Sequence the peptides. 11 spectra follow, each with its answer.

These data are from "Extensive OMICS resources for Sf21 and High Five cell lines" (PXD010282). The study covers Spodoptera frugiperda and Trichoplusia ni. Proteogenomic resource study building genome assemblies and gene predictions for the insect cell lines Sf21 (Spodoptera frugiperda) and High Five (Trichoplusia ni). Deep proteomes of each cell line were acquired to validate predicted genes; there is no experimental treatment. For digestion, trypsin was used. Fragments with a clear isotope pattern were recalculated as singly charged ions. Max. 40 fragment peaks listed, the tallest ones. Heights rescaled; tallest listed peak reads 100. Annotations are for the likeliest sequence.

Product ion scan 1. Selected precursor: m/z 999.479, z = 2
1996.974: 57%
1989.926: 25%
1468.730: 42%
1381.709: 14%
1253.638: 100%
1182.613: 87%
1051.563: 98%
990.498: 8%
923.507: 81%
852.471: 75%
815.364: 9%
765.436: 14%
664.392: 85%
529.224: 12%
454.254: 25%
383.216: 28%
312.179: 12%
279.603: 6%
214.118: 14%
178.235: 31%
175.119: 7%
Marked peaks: [(175.119, "y1 +R"), (312.179, "y2 +H"), (383.216, "y3 +A"), (454.254, "y4 +A"), (664.392, "y6 +PL"), (765.436, "y7 +T"), (852.471, "y8 +S"), (923.507, "y9 +A"), (1051.563, "y10 +Q"), (1182.613, "y11 +M"), (1253.638, "y12 +A"), (1381.709, "y13 +Q"), (1468.730, "y14 +S"), (214.118, "b2 +VN"), (529.224, "b5 +EGE"), (815.364, "b8 +SQA")]
Ranked matches:
1) VNEGESQAMQASTPLAAHR via the M+1 peak | 0.99

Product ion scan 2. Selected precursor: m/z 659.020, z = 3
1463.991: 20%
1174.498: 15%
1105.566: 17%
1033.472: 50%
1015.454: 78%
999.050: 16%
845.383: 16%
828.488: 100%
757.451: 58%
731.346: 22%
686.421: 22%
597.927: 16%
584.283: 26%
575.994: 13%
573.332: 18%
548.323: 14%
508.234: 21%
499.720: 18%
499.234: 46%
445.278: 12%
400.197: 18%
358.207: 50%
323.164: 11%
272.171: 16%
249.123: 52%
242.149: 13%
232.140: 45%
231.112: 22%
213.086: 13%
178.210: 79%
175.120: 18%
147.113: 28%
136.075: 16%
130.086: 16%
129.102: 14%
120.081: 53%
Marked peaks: [(147.113, "y1 +K"), (445.278, "y4 +AQV"), (573.332, "y5 +Q"), (686.421, "y6 +I"), (757.451, "y7 +A"), (828.488, "y8 +A"), (400.197, "b3 +REN"), (249.123, "b4(2+) +P"), (584.283, "b5 +S"), (731.346, "b6 +F"), (845.383, "b7 +N"), (1033.472, "b9 +TS"), (129.102, "y1-H2O"), (130.086, "y1-NH3"), (1015.454, "b9-H2O"), (508.234, "b9-H2O(2+)"), (242.149, "internal IQ"), (120.081, "Imm-F")]
Ranked matches:
1) RENPSFNTSLAAIQAQVK via the M+1 peak | 0.99

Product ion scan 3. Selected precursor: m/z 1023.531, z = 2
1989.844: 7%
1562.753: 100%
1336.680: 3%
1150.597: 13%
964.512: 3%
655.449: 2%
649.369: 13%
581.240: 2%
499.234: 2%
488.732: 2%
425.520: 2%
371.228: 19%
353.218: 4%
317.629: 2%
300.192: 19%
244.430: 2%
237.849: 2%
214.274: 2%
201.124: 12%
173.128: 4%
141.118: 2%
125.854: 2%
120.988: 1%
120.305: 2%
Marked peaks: [(649.369, "y5"), (964.512, "y8 +SLD"), (1150.597, "y9 +W"), (1562.753, "y13"), (201.124, "b2 +SI"), (300.192, "b3 +V"), (371.228, "b4 +A"), (353.218, "b4-H2O"), (173.128, "a2")]
Ranked matches:
1) SIVAIPEADWSLDYITPR | 0.90

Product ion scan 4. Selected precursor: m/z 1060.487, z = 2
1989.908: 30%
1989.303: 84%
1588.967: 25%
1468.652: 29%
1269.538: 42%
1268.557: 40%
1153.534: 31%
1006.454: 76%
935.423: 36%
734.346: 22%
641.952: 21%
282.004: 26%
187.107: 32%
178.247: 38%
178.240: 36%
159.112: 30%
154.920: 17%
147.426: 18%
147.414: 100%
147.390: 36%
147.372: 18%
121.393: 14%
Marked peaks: [(734.346, "y7"), (935.423, "y9 +NS"), (1006.454, "y10 +A"), (1153.534, "y11 +F"), (1268.557, "y12 +D"), (1468.652, "y14 +SI"), (187.107, "b2 +SV"), (159.112, "a2")]
Ranked matches:
1) SVTDFTSIDFANSSNNSQGK via the M+1 peak | 0.90

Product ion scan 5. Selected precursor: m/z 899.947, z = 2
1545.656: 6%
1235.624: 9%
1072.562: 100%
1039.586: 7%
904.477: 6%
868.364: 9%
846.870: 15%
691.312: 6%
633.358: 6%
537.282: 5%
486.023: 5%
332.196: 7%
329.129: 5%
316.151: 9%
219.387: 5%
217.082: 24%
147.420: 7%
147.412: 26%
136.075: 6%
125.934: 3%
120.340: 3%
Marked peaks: [(332.196, "y3 +GQK"), (633.358, "y6 +STL"), (1072.562, "y11"), (1235.624, "y12 +Y"), (217.082, "b2 +SE"), (316.151, "b3 +V"), (136.075, "Imm-Y")]
Ranked matches:
1) SEVFTYPVAGDSTLGQK | 0.90

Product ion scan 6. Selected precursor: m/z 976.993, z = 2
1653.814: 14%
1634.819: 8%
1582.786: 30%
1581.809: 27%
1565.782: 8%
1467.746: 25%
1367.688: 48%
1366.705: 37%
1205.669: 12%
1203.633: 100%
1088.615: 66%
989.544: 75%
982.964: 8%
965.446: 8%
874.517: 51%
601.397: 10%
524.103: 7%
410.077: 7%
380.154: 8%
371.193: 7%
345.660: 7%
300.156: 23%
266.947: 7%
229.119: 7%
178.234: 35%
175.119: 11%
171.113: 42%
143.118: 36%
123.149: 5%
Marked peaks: [(175.119, "y1 +R"), (601.397, "y5"), (874.517, "y7 +SW"), (989.544, "y8 +D"), (1088.615, "y9 +V"), (1203.633, "y10 +D"), (1366.705, "y11 +Y"), (1467.746, "y12 +T"), (1581.809, "y13 +N"), (171.113, "b2 +AV"), (300.156, "b3 +E"), (371.193, "b4 +A"), (1634.819, "y14-H2O"), (143.118, "a2"), (229.119, "internal VE")]
Ranked matches:
1) AVEANTYDVDSWSLLIR via the M+1 peak | 0.98

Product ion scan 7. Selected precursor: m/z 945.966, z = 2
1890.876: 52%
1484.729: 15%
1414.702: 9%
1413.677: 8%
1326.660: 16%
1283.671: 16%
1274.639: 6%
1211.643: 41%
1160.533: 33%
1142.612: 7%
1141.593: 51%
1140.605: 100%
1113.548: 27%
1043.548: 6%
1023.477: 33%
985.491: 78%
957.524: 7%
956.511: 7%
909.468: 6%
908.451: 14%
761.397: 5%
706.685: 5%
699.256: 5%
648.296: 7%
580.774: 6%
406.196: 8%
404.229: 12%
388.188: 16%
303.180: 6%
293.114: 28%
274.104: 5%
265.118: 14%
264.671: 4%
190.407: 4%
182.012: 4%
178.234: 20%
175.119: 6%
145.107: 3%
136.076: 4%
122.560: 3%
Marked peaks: [(175.119, "y1 +R"), (404.229, "y4 +AAS"), (956.511, "y9"), (1043.548, "y10 +S"), (1140.605, "y11 +P"), (1211.643, "y12 +A"), (1326.660, "y13 +D"), (1413.677, "y14 +S"), (1484.729, "y15 +A"), (293.114, "b2 +EY"), (406.196, "b3 +L"), (388.188, "b3-H2O"), (265.118, "a2"), (274.104, "internal ASD"), (136.076, "Imm-Y")]
Ranked matches:
1) EYLASDAPSPINIDAASR via the M+1 peak | 0.99

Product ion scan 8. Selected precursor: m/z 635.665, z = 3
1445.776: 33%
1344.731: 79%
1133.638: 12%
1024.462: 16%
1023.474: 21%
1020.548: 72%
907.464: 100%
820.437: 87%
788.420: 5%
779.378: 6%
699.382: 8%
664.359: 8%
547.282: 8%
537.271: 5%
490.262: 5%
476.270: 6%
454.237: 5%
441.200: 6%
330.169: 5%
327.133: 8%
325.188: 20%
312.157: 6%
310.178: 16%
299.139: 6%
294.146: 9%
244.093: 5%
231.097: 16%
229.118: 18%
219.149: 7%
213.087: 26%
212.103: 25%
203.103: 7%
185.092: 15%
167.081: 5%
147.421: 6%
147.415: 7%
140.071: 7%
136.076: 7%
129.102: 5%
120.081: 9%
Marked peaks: [(820.437, "y6"), (907.464, "y7 +S"), (454.237, "y7(2+)"), (1020.548, "y8 +L"), (1133.638, "y9 +I"), (1344.731, "y11 +PN"), (1445.776, "y12 +T"), (231.097, "b2 +ET"), (330.169, "b3 +V"), (129.102, "y1-H2O"), (664.359, "y11-NH3(2+)"), (213.087, "b2-H2O"), (312.157, "b3-H2O"), (441.200, "b4-H2O"), (203.103, "a2"), (167.081, "internal SP-H2O"), (185.092, "internal SP"), (212.103, "internal PN"), (229.118, "internal VE"), (325.188, "internal PNI"), (136.076, "Imm-Y")]
Ranked matches:
1) ETVETPNILSPQEYRK via the M+1 peak | 0.99

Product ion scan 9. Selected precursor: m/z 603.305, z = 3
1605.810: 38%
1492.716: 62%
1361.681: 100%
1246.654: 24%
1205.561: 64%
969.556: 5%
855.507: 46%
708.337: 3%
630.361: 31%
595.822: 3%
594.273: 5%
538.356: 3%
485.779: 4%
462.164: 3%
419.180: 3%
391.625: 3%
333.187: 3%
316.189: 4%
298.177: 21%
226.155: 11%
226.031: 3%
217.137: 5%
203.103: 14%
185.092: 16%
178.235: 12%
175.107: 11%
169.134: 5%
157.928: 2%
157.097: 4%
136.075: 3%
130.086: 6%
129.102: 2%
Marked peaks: [(333.187, "y3 +ASR"), (630.361, "y6 +PTV"), (855.507, "y8 +PK"), (969.556, "y9 +N"), (1246.654, "y12 +GGY"), (1361.681, "y13 +N[+0.9840]"), (1492.716, "y14 +M"), (1605.810, "y15 +L"), (203.103, "b2 +TT"), (316.189, "b3 +L"), (185.092, "b2-H2O"), (298.177, "b3-H2O"), (175.107, "a2"), (226.155, "internal PK"), (136.075, "Imm-Y")]
Ranked matches:
1) TTLMN[+0.9840]GGYNPKPTVASR | 0.98

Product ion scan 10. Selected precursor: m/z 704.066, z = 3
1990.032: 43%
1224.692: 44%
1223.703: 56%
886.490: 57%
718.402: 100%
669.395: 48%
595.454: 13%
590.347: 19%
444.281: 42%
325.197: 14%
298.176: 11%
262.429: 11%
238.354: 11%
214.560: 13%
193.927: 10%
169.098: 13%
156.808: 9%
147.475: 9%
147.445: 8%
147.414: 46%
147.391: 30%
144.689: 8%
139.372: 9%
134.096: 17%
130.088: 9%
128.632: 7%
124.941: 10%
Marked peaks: [(444.281, "y4"), (669.395, "y6 +PQ"), (1223.703, "y12"), (325.197, "b3 +RAP"), (590.347, "b6 +PPA"), (718.402, "b7 +Q"), (886.490, "b9 +PA"), (130.088, "y1-NH3"), (169.098, "internal AP"), (298.176, "internal PVT")]
Ranked matches:
1) RAPPPAQPAPATATLPQPVTK via the M+1 peak | 0.90

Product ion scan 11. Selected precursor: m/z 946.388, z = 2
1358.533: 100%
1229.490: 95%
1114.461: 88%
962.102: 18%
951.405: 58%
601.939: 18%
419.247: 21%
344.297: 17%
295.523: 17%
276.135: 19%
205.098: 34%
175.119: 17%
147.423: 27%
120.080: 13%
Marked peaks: [(175.119, "y1 +R"), (419.247, "y3 +LM"), (951.405, "y7"), (1114.461, "y8 +Y"), (1229.490, "y9 +D"), (1358.533, "y10 +E"), (205.098, "b2 +FG"), (276.135, "b3 +A"), (120.080, "Imm-F")]
Ranked matches:
1) FGAEQEDYC[+57.0215]QEDLMR via the M+1 peak | 0.99